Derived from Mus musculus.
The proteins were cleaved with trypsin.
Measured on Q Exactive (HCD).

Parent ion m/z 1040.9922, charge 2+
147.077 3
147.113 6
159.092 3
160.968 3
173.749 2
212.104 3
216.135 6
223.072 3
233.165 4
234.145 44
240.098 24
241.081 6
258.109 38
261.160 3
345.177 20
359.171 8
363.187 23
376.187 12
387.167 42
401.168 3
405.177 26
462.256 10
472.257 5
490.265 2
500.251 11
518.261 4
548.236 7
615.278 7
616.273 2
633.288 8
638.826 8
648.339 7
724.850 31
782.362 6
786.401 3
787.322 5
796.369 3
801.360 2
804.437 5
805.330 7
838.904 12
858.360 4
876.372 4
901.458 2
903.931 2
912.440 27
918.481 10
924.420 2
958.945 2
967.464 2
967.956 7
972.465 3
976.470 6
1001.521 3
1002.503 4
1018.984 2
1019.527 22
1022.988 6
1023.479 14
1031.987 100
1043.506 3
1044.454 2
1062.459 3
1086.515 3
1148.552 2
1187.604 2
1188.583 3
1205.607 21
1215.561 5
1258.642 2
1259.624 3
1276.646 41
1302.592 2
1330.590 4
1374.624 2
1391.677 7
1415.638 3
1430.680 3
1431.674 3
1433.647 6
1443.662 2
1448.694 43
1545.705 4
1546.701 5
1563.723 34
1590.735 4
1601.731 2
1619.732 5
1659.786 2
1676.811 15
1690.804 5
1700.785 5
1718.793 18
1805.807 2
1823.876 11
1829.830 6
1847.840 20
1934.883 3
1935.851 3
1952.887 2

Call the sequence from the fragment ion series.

Precursor m/z 1040.9922 at 2+ works out to 2079.970 Da neutral mass.

Here is the y series, read from the C-terminus and starting from water plus a proton (19.018):
y1 147.113: +128.095 = K
y2 234.145: +87.032 = S
y3 363.187: +129.042 = E
y4 462.256: +99.069 = V
y5 648.339: +186.083 = W
y6 804.437: +156.098 = R
y7 918.481: +114.044 = N
y8 1019.527: +101.046 = T
y9 1205.607: +186.080 = W
y10 1276.646: +71.039 = A
y11 1391.677: +115.031 = D
y12 1448.694: +57.017 = G
y13 1563.723: +115.029 = D
y14 1676.811: +113.088 = L/I
y15 1823.876: +147.065 = F
Step from the final y ion to the whole peptide (MH+): 257.10 = maybe A + W, or C(+57.02) + P, or E + Q; order not shown

b series read N-terminus first; origin at a proton (1.007):
b2 258.109: +257.102 = maybe A + W, or C(+57.02) + P, or E + Q; order not shown
b3 405.177: +147.068 = F
b4 518.261: +113.084 = L/I
b5 633.288: +115.027 = D
b7 805.330: +172.042 = maybe D + G; order not shown
b8 876.372: +71.042 = A
b9 1062.459: +186.087 = W
b 1433.647: +371.188 = a gap that this step does not resolve
b 1619.732: +186.085 = W
b 1718.793: +99.061 = V
b 1847.840: +129.047 = E
b 1934.883: +87.043 = S
From the last b ion to the whole peptide (MH+ - H2O): 128.08 = K

These steps get as far as <257.102>FLDGDAWTNRWVESK, leaving the gaps open. L stands for leucine or isoleucine, which have the same mass.

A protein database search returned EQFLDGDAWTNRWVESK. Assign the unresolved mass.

Gap 257.102 -> EQ (257.101)
The peptide's calculated mass is 2079.965 Da.

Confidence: confident
Labelled peaks:
m/z 147.113: y1
m/z 159.092: imm W
m/z 216.135: y2-H2O
m/z 233.165: int(FL-CO)
m/z 234.145: y2
m/z 240.098: b2-H2O
m/z 241.081: b2-NH3
m/z 258.109: b2
m/z 261.160: int(FL)
m/z 345.177: y3-H2O
m/z 359.171: int(AWT)
m/z 363.187: y3
m/z 376.187: int(FLD)
m/z 387.167: b3-H2O
m/z 401.168: int(LDGD)
m/z 405.177: b3
m/z 462.256: y4
m/z 490.265: a4
m/z 500.251: b4-H2O
m/z 518.261: b4
m/z 615.278: b5-H2O
m/z 633.288: b5
m/z 638.826: y10^2
m/z 648.339: y5
m/z 724.850: y12^2
m/z 782.362: y13^2
m/z 787.322: b7-H2O
m/z 801.360: b13-H2O^2
m/z 804.437: y6
m/z 805.330: b7
m/z 838.904: y14^2
m/z 858.360: b8-H2O
m/z 876.372: b8
m/z 901.458: y7-NH3
m/z 903.931: y15-NH3^2
m/z 912.440: y15^2
m/z 918.481: y7
m/z 924.420: b15^2
m/z 967.464: y16-H2O^2
m/z 976.470: y16^2
m/z 1001.521: y8-H2O
m/z 1002.503: y8-NH3
m/z 1019.527: y8
m/z 1031.987: p-H2O^2
m/z 1044.454: b9-H2O
m/z 1062.459: b9
m/z 1187.604: y9-H2O
m/z 1188.583: y9-NH3
m/z 1205.607: y9
m/z 1258.642: y10-H2O
m/z 1259.624: y10-NH3
m/z 1276.646: y10
m/z 1391.677: y11
m/z 1415.638: b12-H2O
m/z 1430.680: y12-H2O
m/z 1431.674: y12-NH3
m/z 1433.647: b12
m/z 1448.694: y12
m/z 1545.705: y13-H2O
m/z 1546.701: y13-NH3
m/z 1563.723: y13
m/z 1619.732: b13
m/z 1659.786: y14-NH3
m/z 1676.811: y14
m/z 1690.804: a14
m/z 1700.785: b14-H2O
m/z 1718.793: b14
m/z 1823.876: y15
m/z 1829.830: b15-H2O
m/z 1847.840: b15
m/z 1934.883: b16